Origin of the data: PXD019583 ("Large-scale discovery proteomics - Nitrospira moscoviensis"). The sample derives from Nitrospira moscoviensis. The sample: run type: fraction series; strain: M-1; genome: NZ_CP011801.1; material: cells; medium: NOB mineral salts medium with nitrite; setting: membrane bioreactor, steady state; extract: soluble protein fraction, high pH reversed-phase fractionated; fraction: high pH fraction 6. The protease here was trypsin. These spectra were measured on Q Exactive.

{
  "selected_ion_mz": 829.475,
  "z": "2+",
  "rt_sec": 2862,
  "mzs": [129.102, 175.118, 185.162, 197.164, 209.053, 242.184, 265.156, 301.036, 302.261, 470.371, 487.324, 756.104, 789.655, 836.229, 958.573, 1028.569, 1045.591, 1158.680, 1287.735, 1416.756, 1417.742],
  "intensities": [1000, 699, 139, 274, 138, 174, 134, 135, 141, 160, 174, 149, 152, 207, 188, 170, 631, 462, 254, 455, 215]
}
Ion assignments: y1+ +R 175.118 | y4+ +ALK 487.324 | y8+ 958.573 | y9+ +S 1045.591 | y10+ +L 1158.680 | y11+ +E 1287.735 | y12+ +E 1416.756 | b2+ +KI 242.184 | y9-NH3+ 1028.569
Assignment: KIEELSTQLEALKR
Assignment confidence: 90%
Modified residues: none
Chemical formula: C72H128N20O24
Calculated mass: 1656.9410 Da
Intensity explained: 53%
Protein's organism: Nitrospira moscoviensis
Stretches of unproven order: K1-I2, T7-E10, A11-K13